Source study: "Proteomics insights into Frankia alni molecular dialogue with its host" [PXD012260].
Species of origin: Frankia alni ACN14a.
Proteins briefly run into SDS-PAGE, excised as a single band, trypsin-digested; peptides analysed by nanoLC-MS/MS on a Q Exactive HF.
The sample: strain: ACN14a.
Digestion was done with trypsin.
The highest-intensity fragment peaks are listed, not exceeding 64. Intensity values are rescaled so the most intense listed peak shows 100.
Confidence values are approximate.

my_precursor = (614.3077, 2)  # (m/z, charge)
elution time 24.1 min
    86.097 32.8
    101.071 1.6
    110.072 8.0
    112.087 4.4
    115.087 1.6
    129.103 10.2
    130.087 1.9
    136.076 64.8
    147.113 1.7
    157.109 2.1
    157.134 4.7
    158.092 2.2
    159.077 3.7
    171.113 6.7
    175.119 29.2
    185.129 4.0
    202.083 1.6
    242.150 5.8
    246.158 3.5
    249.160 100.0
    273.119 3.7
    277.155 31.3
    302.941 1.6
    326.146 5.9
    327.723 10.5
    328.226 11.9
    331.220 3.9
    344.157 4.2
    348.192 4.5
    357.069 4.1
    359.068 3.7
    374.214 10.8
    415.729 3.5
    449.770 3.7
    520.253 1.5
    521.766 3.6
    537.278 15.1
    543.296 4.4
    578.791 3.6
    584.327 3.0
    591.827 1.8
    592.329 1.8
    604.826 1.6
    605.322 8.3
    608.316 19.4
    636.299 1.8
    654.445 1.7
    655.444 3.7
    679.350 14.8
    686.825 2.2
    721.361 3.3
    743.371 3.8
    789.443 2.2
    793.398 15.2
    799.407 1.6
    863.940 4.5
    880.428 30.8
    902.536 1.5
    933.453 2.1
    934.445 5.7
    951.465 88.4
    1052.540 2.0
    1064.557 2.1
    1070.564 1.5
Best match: YIASNAAYGAAR 99%
Mods: none
Precursor mass error: -2.9 ppm
Intensity explained: 78%
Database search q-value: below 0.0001
Protein: Thymidylate kinase (tmk, Q0RSW2)
Taxon: Frankia alni
Residues the ladder does not order: G9-A10
Matched peaks:
    86.097 32.8 imm L/I
    101.071 1.6 unassigned
    110.072 8.0 unassigned
    112.087 4.4 imm R-NH3
    115.087 1.6 unassigned
    129.103 10.2 unassigned
    130.087 1.9 unassigned
    136.076 64.8 imm Y
    147.113 1.7 unassigned
    157.109 2.1 y_1-H2O
    157.134 4.7 int IA-CO
    158.092 2.2 y_1-NH3
    159.077 3.7 int AS
    171.113 6.7 unassigned
    175.119 29.2 y_1
    185.129 4.0 int IA
    202.083 1.6 int SN
    242.150 5.8 unassigned
    246.158 3.5 y_2
    249.160 100.0 a_2
    273.119 3.7 int ASN
    277.155 31.3 b_2
    302.941 1.6 unassigned
    326.146 5.9 unassigned
    327.723 10.5 unassigned
    328.226 11.9 unassigned
    331.220 3.9 unassigned
    344.157 4.2 int ASNA
    348.192 4.5 b_3
    357.069 4.1 unassigned
    359.068 3.7 unassigned
    374.214 10.8 y_4
    415.729 3.5 unassigned
    449.770 3.7 unassigned
    520.253 1.5 y_5-NH3
    521.766 3.6 unassigned
    537.278 15.1 y_5
    543.296 4.4 unassigned
    578.791 3.6 unassigned
    584.327 3.0 unassigned
    591.827 1.8 unassigned
    592.329 1.8 unassigned
    604.826 1.6 unassigned
    605.322 8.3 unassigned
    608.316 19.4 y_6
    636.299 1.8 unassigned
    654.445 1.7 unassigned
    655.444 3.7 unassigned
    679.350 14.8 y_7
    686.825 2.2 unassigned
    721.361 3.3 unassigned
    743.371 3.8 unassigned
    789.443 2.2 unassigned
    793.398 15.2 y_8
    799.407 1.6 unassigned
    863.940 4.5 unassigned
    880.428 30.8 y_9
    902.536 1.5 unassigned
    933.453 2.1 y_10-H2O
    934.445 5.7 y_10-NH3
    951.465 88.4 y_10
    1052.540 2.0 unassigned
    1064.557 2.1 y_11
    1070.564 1.5 unassigned